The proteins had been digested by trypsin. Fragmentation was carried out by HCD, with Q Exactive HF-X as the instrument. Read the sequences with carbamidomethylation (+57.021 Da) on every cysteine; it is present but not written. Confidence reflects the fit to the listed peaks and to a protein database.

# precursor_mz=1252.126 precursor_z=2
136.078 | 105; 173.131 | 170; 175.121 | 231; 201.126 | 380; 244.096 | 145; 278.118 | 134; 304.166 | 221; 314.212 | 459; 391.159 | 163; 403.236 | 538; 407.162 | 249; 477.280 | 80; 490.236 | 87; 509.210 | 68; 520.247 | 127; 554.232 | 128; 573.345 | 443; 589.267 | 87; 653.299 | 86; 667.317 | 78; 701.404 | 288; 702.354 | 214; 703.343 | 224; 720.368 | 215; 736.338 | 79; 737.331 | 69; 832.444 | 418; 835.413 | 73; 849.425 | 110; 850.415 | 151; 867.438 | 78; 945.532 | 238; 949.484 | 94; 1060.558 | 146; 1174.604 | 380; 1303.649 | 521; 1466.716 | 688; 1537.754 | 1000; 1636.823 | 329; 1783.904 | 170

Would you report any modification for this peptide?
The answer is no.

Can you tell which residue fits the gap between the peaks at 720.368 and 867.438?
For a gap of 147.070, the match is phenylalanine (F), with residue mass 147.068.

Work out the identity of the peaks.
175.121 → y1
304.166 → y2
403.236 → y3
573.345 → y5
701.404 → y6
832.444 → y7
945.532 → y8
1060.558 → y9
1174.604 → y10
1303.649 → y11
1466.716 → y12
1537.754 → y13
1636.823 → y14
1783.904 → y15
201.126 → b2
314.212 → b3
477.280 → b4
720.368 → b6
867.438 → b7
702.354 → b6-H2O
703.343 → b6-NH3
849.425 → b7-H2O
850.415 → b7-NH3
949.484 → b8-NH3
173.131 → a2
244.096 → internal-NE
278.118 → internal-YN
407.162 → internal-YNE
490.236 → internal-NEFV
520.247 → internal-IYNE
554.232 → internal-YNEF
136.078 → imm(Y)

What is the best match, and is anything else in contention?
SIIYNEFVAYENDIMQGIVER - confident, 99%

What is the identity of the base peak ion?
Ion y13 is the peak at m/z 1537.754: the last 13 residues (AYENDIMQGIVER), charge 1+.

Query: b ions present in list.
b2, b3, b4, b6 and b7.

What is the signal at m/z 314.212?
The annotation at m/z 314.212 is b3, which stands for the first 3 residues (SII), charge 1+.

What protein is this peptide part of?
Transcription termination/antitermination protein NusA (nusA, A0AAW8R895, Carnobacterium divergens), residues 124 to 144; the same sequence is also encoded elsewhere (other genes: 1).